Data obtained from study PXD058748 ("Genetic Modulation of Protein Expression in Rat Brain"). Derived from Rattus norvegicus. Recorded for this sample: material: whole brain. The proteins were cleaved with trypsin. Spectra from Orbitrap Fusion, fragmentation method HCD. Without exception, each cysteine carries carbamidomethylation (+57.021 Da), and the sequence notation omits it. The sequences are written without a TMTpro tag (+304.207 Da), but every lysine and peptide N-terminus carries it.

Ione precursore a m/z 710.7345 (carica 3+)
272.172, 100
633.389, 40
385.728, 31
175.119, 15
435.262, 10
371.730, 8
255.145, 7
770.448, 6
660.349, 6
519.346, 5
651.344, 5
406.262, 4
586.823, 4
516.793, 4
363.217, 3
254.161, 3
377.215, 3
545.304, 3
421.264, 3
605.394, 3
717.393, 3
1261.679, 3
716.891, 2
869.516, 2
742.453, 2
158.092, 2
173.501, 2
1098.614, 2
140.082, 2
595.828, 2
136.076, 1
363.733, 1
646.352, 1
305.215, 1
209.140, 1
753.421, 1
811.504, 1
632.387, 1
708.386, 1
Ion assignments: y2 = 272.172, b3 = 633.389, b4++ = 385.728, y1 = 175.119, b5++ = 435.262, y2-NH3 = 255.145, b4 = 770.448, b9++ = 660.349, b2 = 519.346, b9-H2O++ = 651.344, b1 = 406.262, b8-H2O++ = 586.823, b6++ = 516.793, y2-H2O = 254.161, b4-NH3++ = 377.215, b7++ = 545.304, a3 = 605.394, b10++ isotope = 717.393, y11 = 1261.679, b10++ = 716.891, b5 = 869.516, a4 = 742.453, y1-NH3 = 158.092, y10 = 1098.614, b8++ = 595.828, immonium Y = 136.076, intact tag = 305.215, b4-NH3 = 753.421, y7 = 811.504
ID: TLNHVYGTELVVLDPR
Estimated probability: 0.99
Alternatives: none close
Chemical formula: C90[13C]7H157N23[15N]2O28
Theoretical neutral mass: 2129.1805 Da
Bonds covered: 12 of 15
Source protein: Melanoma-associated antigen E1 (Magee1, A1A5P9)
Taxon: Rattus norvegicus